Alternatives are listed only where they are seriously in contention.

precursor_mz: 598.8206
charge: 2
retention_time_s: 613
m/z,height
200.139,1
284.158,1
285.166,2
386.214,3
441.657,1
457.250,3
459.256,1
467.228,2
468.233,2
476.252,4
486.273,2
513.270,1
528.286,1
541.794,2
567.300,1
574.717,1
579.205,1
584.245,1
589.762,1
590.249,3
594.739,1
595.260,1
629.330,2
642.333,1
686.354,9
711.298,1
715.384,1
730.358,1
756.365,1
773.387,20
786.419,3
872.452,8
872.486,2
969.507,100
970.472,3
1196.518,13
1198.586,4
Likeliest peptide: NIPVSGTAAPNR (0.99)
PTMs: none
Calculated monoisotopic mass: 1195.6309 Da
Matched intensity: 75%
Bonds covered: 9 of 11
From protein: Sialate O-acetylesterase domain-containing protein (Amuc_0454, B2UNI0)
Annotation:
- a2, 200.139
- PVS internal, 284.158
- y3, 386.214
- y4, 457.250
- y10-18^2, 476.252
- y5, 528.286
- y11^2, 541.794
- y6, 629.330
- y7, 686.354
- y8-17, 756.365
- y8, 773.387
- y9, 872.452
- y10, 969.507

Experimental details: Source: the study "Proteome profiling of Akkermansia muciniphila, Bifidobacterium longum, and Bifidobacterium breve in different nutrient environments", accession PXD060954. Sample species: Akkermansia muciniphila ATCC BAA-835. Sample details: strain: ATCC BAA-835; treatment: monoculture; medium: BHI base medium; material: cell pellet; time: 24 h. The protease here was trypsin. Which instrument? timsTOF Pro.